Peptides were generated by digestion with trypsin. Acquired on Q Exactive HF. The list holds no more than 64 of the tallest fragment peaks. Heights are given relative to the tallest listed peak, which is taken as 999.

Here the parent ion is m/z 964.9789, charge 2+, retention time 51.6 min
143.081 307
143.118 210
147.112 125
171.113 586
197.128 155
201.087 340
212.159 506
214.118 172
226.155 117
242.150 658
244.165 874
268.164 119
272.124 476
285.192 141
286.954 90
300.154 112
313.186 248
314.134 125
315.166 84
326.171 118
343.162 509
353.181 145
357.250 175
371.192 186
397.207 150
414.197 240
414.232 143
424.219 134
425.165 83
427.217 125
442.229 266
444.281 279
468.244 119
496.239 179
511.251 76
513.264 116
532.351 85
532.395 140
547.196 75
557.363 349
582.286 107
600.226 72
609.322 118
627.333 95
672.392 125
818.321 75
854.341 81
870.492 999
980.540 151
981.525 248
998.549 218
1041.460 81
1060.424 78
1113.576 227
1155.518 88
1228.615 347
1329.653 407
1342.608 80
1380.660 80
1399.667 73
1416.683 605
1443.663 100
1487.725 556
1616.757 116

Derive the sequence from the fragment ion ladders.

The precursor sits at m/z 964.9789 with charge 2+, so the neutral mass is 1927.943 Da.

y-ion ladder, read starting at the C-terminus, from H2O plus a proton (19.018):
y1 147.112: +128.094 = K
y2 244.165: +97.053 = P
y3 357.250: +113.085 = L/I
y4 444.281: +87.031 = S
y5 557.363: +113.082 = L/I
y6 672.392: +115.029 = D
y8 870.492: +198.100 = a gap (could be P + T, in either order)
y9 998.549: +128.057 = Q
y10 1113.576: +115.027 = D
y11 1228.615: +115.039 = D
y12 1329.653: +101.038 = T
y13 1416.683: +87.030 = S
y14 1487.725: +71.042 = A
y15 1616.757: +129.032 = E
The whole peptide (MH+) lies 312.19 above the last y ion, matching perhaps R + R

Beginning at a proton (1.007), read the b ions from the N-terminus:
b2 171.113: +170.106 = a gap (could be A + V, or G + L/I, in either order)
b3 242.150: +71.037 = A
b4 313.186: +71.036 = A
b5 442.229: +129.043 = E
b6 513.264: +71.035 = A

Together the steps give (170.106 Da)AAEASTDDQ(198.100 Da)DLSLPK, with each open stretch written as its mass. Each L may be isoleucine.

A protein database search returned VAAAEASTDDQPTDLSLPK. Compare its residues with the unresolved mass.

170.106: VA, 170.106 by calculation
198.100: PT, 198.100 by calculation
Peptide mass: 1927.937 Da (calculated).

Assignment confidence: confident
Peak identities:
143.081: int(AA)
143.118: a2
147.112: y1
171.113: b2
201.087: int(AE)
214.118: int(AAA)
226.155: y2-H2O
242.150: b3
244.165: y2
272.124: int(AAE)
285.192: a4
313.186: b4
314.134: int(PTD)
343.162: int(AAAE)
357.250: y3
414.232: a5
424.219: b5-H2O
427.217: int(PTDL)
442.229: b5
444.281: y4
513.264: b6
557.363: y5
582.286: b7-H2O
627.333: int(PTDLSL)
672.392: y6
870.492: y8
980.540: y9-H2O
981.525: y9-NH3
998.549: y9
1113.576: y10
1228.615: y11
1329.653: y12
1399.667: y13-NH3
1416.683: y13
1487.725: y14
1616.757: y15